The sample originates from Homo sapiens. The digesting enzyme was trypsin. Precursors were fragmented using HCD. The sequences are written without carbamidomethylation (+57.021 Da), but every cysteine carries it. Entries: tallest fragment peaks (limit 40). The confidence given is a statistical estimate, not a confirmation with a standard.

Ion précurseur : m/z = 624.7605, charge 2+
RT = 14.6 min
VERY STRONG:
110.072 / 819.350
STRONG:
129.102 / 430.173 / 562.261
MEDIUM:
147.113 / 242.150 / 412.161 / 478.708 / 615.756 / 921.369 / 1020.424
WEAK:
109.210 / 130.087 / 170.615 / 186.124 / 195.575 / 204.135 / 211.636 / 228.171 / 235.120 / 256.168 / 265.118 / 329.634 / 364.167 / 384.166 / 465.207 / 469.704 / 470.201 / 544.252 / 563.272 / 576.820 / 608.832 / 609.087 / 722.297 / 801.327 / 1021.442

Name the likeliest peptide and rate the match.
EYHPCPTCGK (prob. 99%)

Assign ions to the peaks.
- 147.113: y1 +K
- 204.135: y2 +G
- 364.167: y3 +C
- 562.261: y5 +PT
- 722.297: y6 +C
- 819.350: y7 +P
- 478.708: y8++ +H
- 430.173: b3 +EYH
- 129.102: y1-H2O
- 130.087: y1-NH3
- 186.124: y2-H2O
- 544.252: y5-H2O
- 469.704: y8-H2O++
- 412.161: b3-H2O
- 265.118: a2
- 615.756: p-H2O++
- 235.120: int HP
- 110.072: imm H
- 470.201: y8-H2O++ 13C

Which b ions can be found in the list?
b3.

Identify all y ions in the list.
y1, y2, y3, y5, y6, y7 and y8.

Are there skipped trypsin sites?
No missed cleavages.

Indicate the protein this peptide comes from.
Zinc finger and BTB domain-containing protein 40 (ZBTB40, Q9NUA8), residues 976 to 985.